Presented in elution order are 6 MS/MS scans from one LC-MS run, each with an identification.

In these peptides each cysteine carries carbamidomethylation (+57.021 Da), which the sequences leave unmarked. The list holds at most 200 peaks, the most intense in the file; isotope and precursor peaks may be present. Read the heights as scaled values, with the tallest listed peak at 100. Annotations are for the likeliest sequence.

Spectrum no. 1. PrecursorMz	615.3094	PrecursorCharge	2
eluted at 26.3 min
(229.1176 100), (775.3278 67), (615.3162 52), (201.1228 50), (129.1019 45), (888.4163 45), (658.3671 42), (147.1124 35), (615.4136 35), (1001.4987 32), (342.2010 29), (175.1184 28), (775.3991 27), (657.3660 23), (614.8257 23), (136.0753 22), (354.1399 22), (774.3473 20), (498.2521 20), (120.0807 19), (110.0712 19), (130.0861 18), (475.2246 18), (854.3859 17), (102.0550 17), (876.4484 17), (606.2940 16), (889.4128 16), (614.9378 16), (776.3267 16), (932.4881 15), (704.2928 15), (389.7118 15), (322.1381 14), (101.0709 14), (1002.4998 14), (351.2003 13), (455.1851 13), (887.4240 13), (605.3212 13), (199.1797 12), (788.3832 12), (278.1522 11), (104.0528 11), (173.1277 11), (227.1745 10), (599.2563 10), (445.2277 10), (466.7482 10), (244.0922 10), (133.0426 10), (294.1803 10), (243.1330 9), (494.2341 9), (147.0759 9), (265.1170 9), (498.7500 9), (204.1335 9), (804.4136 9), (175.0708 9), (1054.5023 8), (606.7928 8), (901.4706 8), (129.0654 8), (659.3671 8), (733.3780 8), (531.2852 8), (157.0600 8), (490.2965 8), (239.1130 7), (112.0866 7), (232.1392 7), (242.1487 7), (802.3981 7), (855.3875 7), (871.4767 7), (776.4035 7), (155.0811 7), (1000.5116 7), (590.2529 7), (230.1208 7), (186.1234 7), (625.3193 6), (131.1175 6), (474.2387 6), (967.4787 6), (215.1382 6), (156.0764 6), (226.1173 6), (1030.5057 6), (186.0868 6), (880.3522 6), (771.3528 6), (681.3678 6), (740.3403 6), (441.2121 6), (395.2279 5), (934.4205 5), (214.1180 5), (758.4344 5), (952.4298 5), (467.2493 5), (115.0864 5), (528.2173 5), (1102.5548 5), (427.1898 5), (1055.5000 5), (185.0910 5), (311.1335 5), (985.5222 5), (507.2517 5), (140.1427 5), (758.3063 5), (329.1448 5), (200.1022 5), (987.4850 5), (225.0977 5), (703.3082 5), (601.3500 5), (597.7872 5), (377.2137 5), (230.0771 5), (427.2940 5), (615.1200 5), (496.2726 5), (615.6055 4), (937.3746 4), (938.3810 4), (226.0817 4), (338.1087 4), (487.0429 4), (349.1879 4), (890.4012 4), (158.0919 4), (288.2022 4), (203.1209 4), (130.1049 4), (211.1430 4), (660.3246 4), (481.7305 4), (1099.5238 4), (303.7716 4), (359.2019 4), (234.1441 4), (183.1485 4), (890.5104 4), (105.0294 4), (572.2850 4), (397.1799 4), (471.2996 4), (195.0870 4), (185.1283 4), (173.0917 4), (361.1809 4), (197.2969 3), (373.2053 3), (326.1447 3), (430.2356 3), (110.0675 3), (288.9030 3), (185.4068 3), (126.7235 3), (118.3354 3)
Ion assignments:
101.0709 a1
102.0550 immonium E
112.0866 immonium R-NH3
158.0919 y1-NH3
175.1184 y1
200.1022 b2
232.1392 y2
311.1335 b3-H2O
329.1448 b3
361.1809 y3
507.2517 y9-NH3^2+
531.2852 y5
660.3246 y6
771.3528 y7-NH3
788.3832 y7
901.4706 y8
1030.5057 y9
Peptide candidates:
  QAELQEGIEGR | 90%
PTMs: none
Cleavages seen: 8 of 10
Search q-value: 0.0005
Source protein: Coiled-coil domain-containing protein 93 (LOC116296497, A0A6P8I5W7)
Order not shown by the fragments: Q1-A2, G7-I8

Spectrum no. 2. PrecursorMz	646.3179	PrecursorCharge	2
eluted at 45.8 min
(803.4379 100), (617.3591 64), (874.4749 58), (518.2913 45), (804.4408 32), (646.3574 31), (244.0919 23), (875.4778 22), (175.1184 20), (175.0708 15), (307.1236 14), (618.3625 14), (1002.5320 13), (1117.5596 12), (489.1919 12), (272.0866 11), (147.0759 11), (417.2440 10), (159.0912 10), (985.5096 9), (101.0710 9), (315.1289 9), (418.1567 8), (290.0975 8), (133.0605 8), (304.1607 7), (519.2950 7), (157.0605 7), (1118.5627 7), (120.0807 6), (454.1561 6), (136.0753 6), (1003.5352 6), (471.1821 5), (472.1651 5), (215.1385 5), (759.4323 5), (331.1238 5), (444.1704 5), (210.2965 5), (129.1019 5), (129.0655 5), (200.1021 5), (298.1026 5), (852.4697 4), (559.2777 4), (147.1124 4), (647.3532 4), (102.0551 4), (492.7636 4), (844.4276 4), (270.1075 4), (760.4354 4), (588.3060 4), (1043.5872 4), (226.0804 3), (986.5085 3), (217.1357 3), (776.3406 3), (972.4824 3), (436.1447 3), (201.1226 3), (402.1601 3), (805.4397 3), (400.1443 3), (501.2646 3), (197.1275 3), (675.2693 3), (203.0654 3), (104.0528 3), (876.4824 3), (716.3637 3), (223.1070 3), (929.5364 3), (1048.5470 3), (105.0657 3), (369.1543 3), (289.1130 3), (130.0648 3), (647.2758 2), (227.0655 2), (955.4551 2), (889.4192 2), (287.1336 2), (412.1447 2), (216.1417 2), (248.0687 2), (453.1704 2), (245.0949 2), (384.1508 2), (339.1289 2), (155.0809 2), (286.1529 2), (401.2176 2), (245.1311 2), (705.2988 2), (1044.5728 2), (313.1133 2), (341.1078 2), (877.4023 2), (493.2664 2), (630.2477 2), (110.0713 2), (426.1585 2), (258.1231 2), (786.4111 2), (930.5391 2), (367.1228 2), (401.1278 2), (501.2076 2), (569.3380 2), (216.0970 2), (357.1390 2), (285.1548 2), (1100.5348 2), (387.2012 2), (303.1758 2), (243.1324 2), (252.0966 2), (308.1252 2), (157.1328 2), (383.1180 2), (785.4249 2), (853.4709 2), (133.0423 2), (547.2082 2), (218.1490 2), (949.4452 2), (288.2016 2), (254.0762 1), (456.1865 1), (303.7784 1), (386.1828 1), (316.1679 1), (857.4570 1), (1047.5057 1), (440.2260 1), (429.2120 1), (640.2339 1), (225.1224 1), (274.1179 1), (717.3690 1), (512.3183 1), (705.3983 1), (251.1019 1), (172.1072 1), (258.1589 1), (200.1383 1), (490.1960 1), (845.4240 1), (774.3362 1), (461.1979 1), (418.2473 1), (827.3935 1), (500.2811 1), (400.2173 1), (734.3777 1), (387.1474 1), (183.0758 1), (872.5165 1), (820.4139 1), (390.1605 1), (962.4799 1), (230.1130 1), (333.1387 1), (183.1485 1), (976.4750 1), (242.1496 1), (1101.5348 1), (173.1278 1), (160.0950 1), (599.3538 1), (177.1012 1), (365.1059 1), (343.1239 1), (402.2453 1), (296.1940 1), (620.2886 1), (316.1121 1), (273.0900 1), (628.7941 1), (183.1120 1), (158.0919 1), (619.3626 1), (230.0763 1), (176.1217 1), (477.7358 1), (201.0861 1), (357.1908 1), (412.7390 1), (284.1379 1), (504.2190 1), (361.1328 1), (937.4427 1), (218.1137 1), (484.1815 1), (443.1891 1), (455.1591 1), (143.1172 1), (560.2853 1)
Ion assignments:
101.0710 immonium Q
102.0551 immonium E
147.0759 a2
157.0605 b2-H2O
158.0919 y1-NH3
159.0912 immonium W
160.0950 immonium W iso1
172.1072 int QA-CO
173.1278 int VT-CO
175.0708 b2
175.1184 y1
176.1217 y1 iso1
183.1120 int VT-H2O
197.1275 int TL-H2O
200.1021 int QA
201.1226 int VT
203.0654 int SD
215.1385 int TL
216.0970 int DQ-CO
225.1224 int LE-H2O
243.1324 int LE
244.0919 int DQ
245.0949 int DQ iso1
258.1231 int AW
272.0866 b3-H2O
273.0900 b3-H2O iso1
286.1529 y2-H2O
287.1336 y2-NH3
290.0975 b3
304.1607 y2
313.1133 int SDQ-H2O
315.1289 int DQA
331.1238 int SDQ
357.1908 int AWV
386.1828 int QAW
387.2012 int WVT
390.1605 a4
400.1443 b4-H2O
400.2173 y3-NH3
401.1278 b4-NH3
402.1601 int SDQA
417.2440 y3
418.1567 b4
418.2473 y3 iso1
461.1979 a5
471.1821 b5-H2O
472.1651 b5-NH3
489.1919 b5
490.1960 b5 iso1
492.7636 y8-H2O^2+
493.2664 y8-H2O^2+ iso1
500.2811 y4-H2O
501.2076 int DQAW
501.2646 y4-NH3
518.2913 y4
519.2950 y4 iso1
559.2777 y9^2+
599.3538 y5-H2O
617.3591 y5
618.3625 y5 iso1
619.3626 y5 iso2
647.2758 a6
675.2693 b6
774.3362 b7
785.4249 y6-H2O
786.4111 y6-NH3
803.4379 y6
804.4408 y6 iso1
805.4397 y6 iso2
874.4749 y7
875.4778 y7 iso1
876.4824 y7 iso2
985.5096 y8-NH3
986.5085 y8-NH3 iso1
1002.5320 y8
1003.5352 y8 iso1
1100.5348 y9-NH3
1101.5348 y9-NH3 iso1
1117.5596 y9
1118.5627 y9 iso1
Peptide candidates:
  SSDQAWVTLER | 99%
PTMs: none
Cleavages seen: 9 of 10
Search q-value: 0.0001
Source protein: Dynein heavy chain, cytoplasmic (LOC116299720, A0A6P8I8B9)
Order not shown by the fragments: none

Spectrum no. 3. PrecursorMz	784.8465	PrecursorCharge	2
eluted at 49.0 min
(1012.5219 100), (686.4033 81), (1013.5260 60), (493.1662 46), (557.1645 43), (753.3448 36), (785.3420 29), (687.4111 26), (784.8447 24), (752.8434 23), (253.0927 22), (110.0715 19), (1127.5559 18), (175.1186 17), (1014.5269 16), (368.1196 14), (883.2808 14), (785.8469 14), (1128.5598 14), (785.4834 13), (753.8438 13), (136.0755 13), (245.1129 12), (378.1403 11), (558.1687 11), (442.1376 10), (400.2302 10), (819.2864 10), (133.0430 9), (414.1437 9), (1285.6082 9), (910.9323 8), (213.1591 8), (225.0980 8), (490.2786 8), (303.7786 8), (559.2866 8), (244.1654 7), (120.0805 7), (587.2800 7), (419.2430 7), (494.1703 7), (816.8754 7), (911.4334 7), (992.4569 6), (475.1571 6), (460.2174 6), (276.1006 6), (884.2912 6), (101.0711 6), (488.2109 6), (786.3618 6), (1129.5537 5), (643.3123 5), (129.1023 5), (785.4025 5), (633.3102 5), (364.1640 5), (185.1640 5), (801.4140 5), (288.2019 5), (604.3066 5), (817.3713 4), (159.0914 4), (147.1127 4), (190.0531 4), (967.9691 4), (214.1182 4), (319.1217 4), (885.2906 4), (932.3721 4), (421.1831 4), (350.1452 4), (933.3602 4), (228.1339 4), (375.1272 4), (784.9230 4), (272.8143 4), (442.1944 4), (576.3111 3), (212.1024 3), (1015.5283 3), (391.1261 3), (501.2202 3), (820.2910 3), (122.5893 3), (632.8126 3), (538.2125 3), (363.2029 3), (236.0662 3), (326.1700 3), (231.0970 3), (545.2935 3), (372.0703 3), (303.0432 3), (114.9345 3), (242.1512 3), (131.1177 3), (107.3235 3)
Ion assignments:
110.0715 immonium H
175.1186 y1
190.0531 b1
212.1024 int PN
225.0980 int DH-CO
253.0927 int DH
288.2019 y2
350.1452 int HDP
368.1196 int DHD
378.1403 b3-CH4SO
414.1437 a3
419.2430 y3
442.1376 b3
490.2786 y4
493.1662 b4-CH4SO
494.1703 b4-CH4SO iso1
557.1645 b4
558.1687 b4 iso1
632.8126 y11^2+
686.4033 y6
687.4111 y6 iso1
752.8434 p-CH4SO^2+
753.3448 p-CH4SO^2+ iso1
753.8438 p-CH4SO^2+ iso2
784.8447 p^2+
785.3420 p^2+ iso1
785.8469 p^2+ iso2
819.2864 b7-CH4SO
820.2910 b7-CH4SO iso1
883.2808 b7
884.2912 b7 iso1
885.2906 b7 iso2
1012.5219 y9
1013.5260 y9 iso1
1014.5269 y9 iso2
1015.5283 y9 iso3
1127.5559 y10
1128.5598 y10 iso1
1129.5537 y10 iso2
Peptide candidates:
  (ac)-M(ox)DHDPNDPVAMLR | 99%
PTMs: acetylation on the N-terminus and oxidation on M1
Cleavages seen: 9 of 12
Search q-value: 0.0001
Source protein: Myosin heavy chain, striated muscle-like isoform X1 (LOC116299520, A0A6P8IE54)
Order not shown by the fragments: P5-D7, P8-V9

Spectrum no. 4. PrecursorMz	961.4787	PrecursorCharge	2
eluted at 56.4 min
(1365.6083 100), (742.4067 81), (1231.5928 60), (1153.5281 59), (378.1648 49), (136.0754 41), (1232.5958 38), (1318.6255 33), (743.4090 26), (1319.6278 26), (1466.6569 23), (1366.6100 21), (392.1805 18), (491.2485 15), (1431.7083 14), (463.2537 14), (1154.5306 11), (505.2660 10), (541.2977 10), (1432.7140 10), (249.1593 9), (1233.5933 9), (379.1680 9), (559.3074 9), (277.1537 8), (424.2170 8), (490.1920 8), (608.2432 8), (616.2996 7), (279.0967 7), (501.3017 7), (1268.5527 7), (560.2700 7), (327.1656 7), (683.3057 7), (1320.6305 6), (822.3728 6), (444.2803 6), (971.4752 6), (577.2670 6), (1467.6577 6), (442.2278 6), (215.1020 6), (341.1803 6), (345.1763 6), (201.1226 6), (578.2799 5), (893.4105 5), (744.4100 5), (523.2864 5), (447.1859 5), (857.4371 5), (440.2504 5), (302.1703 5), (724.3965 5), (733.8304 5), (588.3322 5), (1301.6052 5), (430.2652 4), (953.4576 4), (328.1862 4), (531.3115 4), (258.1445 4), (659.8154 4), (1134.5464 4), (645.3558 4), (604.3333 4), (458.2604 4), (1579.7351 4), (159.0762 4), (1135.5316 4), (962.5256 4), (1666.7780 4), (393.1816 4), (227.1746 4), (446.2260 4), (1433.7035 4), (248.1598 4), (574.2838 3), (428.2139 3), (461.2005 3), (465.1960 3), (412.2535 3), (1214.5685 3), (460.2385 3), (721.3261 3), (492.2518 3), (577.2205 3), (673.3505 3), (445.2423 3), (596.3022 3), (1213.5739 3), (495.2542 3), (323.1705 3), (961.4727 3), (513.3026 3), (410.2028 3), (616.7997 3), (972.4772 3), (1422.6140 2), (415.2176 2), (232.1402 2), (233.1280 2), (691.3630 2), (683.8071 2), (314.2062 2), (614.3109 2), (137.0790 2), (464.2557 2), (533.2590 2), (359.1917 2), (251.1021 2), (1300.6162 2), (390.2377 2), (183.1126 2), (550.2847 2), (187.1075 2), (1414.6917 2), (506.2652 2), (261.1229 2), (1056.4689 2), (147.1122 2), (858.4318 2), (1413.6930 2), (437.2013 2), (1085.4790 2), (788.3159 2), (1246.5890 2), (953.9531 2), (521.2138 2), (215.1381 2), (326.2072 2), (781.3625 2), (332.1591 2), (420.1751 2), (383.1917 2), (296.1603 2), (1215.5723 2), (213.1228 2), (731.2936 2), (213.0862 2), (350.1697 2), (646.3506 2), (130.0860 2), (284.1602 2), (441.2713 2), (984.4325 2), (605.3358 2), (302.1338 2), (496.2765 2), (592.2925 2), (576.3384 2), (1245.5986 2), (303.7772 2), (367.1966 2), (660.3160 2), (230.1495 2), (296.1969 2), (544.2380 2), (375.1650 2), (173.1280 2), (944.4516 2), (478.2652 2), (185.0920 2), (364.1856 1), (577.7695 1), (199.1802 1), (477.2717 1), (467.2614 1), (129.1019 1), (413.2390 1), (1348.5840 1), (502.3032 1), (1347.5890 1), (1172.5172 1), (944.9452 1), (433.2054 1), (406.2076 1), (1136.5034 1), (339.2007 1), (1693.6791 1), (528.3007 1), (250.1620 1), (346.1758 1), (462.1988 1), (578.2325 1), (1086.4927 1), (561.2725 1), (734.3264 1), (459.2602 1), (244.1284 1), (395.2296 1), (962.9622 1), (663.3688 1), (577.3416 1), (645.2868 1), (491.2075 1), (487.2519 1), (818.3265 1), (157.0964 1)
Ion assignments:
129.1019 y1-H2O
130.0860 y1-NH3
136.0754 immonium Y
137.0790 immonium Y iso1
147.1122 y1
157.0964 int SP-CO
173.1280 int LS-CO
183.1126 int LS-H2O
185.0920 int SP
187.1075 a2
199.1802 int IL-CO
201.1226 int LS
213.0862 int DP
215.1020 b2
227.1746 int IL
230.1495 y2-H2O
233.1280 int PY-CO
248.1598 y2
249.1593 int YI-CO
250.1620 int YI-CO iso1
251.1021 int DY-CO
261.1229 int PY
277.1537 int YI
279.0967 int DY
296.1969 int ILS-H2O
314.2062 int ILS
341.1803 int SGPV
350.1697 a3
375.1650 int PYN
378.1648 b3
379.1680 b3 iso1
390.2377 int YIL
392.1805 int DYI
393.1816 int DYI iso1
444.2803 y4
462.1988 int SPYN
463.2537 a4
464.2557 a4 iso1
477.2717 int YILS
490.1920 int PYND
491.2485 b4
492.2518 b4 iso1
495.2542 int PGSGPV
501.3017 y5
502.3032 y5 iso1
505.2660 int DYIL
506.2652 int DYIL iso1
576.3384 a5
577.3416 a5 iso1
588.3322 y6
604.3333 b5
605.3358 b5 iso1
616.2996 y12^2+
616.7997 y12^2+ iso1
645.3558 y7
659.8154 y13^2+
660.3160 y13^2+ iso1
663.3688 a6
673.3505 b6-H2O
691.3630 b6
724.3965 y8-H2O
742.4067 y8
743.4090 y8 iso1
744.4100 y8 iso2
857.4371 y9
953.4576 y10-H2O
961.4727 p^2+
971.4752 y10
972.4772 y10 iso1
1134.5464 y11
1213.5739 y12-H2O
1214.5685 y12-NH3
1215.5723 y12-NH3 iso1
1231.5928 y12
1232.5958 y12 iso1
1233.5933 y12 iso2
1300.6162 y13-H2O
1301.6052 y13-NH3
1318.6255 y13
1319.6278 y13 iso1
1320.6305 y13 iso2
1413.6930 y14-H2O
1414.6917 y14-NH3
1431.7083 y14
1432.7140 y14 iso1
Peptide candidates:
  VDYILSPYNDPGSGPVTK | 99%
PTMs: none
Cleavages seen: 15 of 17
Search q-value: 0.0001
Source protein: Hemicentin-1-like (LOC116296164, A0A6P8I5H0)
Order not shown by the fragments: V1-D2, P15-V16
Apparently also in the isolation window: TGVSLTPDPYATISCEGR (2+, m/z 962.46): b2 159.0762, y2 232.1402, b3 258.1445, b4 345.1763, b5 458.2604, y4 521.2138, b6 559.3074, y5 608.2432, y6 721.3261, y7 822.3728, y8 893.4105, y9 1056.4689, y10 1153.5281, y11 1268.5527, y12 1365.6083, y13 1466.6569, y14 1579.7351, y15 1666.7780

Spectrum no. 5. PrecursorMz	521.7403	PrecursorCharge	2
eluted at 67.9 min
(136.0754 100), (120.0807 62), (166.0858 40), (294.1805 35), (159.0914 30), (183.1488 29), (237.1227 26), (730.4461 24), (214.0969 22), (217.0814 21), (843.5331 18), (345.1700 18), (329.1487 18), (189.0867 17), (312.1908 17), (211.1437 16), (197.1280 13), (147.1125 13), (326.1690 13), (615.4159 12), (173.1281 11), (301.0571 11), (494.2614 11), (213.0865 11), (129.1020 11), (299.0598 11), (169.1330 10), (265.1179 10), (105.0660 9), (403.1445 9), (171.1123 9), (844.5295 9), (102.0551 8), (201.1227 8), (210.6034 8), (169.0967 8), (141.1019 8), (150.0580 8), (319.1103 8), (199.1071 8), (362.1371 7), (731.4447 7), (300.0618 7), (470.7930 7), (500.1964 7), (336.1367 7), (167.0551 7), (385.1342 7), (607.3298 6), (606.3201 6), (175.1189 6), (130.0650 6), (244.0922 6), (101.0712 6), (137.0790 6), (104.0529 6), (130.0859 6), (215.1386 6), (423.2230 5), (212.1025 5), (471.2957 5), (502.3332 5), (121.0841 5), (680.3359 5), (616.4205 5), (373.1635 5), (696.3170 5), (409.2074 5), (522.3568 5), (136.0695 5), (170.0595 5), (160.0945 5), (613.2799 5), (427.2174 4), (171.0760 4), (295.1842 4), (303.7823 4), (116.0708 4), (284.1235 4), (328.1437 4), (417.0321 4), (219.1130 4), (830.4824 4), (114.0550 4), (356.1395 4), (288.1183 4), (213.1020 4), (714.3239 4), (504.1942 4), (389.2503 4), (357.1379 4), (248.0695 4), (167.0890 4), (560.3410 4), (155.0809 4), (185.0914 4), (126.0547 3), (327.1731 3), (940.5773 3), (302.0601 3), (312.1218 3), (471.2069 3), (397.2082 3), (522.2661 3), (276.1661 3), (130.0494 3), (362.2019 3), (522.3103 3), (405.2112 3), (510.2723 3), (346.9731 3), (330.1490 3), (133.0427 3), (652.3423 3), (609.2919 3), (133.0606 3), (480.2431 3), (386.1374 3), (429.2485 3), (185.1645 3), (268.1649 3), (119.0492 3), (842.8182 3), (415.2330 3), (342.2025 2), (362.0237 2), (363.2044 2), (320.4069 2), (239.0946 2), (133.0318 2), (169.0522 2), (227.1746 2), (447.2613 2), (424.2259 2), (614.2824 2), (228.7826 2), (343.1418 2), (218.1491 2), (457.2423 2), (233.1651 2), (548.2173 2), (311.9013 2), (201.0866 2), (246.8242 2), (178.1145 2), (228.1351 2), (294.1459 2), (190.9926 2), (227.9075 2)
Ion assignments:
102.0551 immonium E
120.0807 immonium F
121.0841 immonium F iso1
136.0754 immonium Y
137.0790 immonium Y iso1
166.0858 y1
167.0890 y1 iso1
189.0867 a2
217.0814 b2
284.1235 int ADP
288.1183 b3
294.1805 int PIT-H2O
295.1842 int PIT-H2O iso1
312.1908 int PIT
326.1690 int DPI
327.1731 int DPI iso1
329.1487 y2
330.1490 y2 iso1
385.1342 b4-H2O
386.1374 b4-H2O iso1
397.2082 int ADPI
403.1445 b4
427.2174 int DPIT
500.1964 b5
613.2799 b6
614.2824 b6 iso1
696.3170 b7-H2O
714.3239 b7
Peptide candidates:
  SEADPITYF | 99%
PTMs: none
Cleavages seen: 7 of 8
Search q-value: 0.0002
Source protein: Cystatin-B-like (LOC116289937, A0A6P8HAV4)
Order not shown by the fragments: S1-E2

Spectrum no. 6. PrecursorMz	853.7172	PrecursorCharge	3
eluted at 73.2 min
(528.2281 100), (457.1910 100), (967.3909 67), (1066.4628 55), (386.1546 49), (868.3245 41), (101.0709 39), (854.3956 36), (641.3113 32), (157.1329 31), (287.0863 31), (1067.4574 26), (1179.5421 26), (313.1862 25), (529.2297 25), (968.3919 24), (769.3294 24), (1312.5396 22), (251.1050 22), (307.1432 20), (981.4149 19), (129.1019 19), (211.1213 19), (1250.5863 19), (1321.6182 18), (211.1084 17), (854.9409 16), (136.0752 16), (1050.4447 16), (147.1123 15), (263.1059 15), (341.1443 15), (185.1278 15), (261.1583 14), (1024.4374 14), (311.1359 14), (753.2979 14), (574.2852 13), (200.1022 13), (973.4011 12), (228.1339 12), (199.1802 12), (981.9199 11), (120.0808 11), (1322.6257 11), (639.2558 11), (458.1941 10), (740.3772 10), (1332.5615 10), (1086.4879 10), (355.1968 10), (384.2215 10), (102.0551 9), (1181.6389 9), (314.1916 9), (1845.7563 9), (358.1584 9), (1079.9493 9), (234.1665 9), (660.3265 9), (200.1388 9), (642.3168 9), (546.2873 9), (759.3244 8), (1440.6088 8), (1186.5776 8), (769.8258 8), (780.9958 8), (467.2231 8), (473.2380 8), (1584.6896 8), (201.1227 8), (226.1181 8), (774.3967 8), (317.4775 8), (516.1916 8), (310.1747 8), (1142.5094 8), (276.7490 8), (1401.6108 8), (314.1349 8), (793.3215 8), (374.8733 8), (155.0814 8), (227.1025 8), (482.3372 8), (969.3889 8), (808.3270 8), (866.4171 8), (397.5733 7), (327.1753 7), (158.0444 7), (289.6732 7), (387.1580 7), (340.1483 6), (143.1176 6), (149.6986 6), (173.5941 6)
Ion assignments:
101.0709 immonium Q
102.0551 immonium E
129.1019 y1-H2O
136.0752 immonium Y
147.1123 y1
157.1329 a2
185.1278 b2
310.1747 y2
313.1862 b3
314.1916 b3 iso1
384.2215 b4
473.2380 y3
574.2852 y4
973.4011 y7
1024.4374 y17^2+
1079.9493 y18-NH3^2+
1086.4879 y8
1845.7563 y15-H2O
Peptide candidates:
  AIQAQSPDTDMSEVIDM(ox)HTYYK | 90%
PTMs: oxidation on M17
Cleavages seen: 10 of 21
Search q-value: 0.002
Order not shown by the fragments: A1-I2, S6-V14, D16-H18

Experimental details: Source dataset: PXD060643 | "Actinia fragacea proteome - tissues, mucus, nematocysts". The sample was prepared from Actinia fragacea. Conditions of this sample: material: nematocysts; extract: SDT buffer protein extract, trypsin digest. Digestion of the proteins employed trypsin. Which instrument? Q Exactive HF.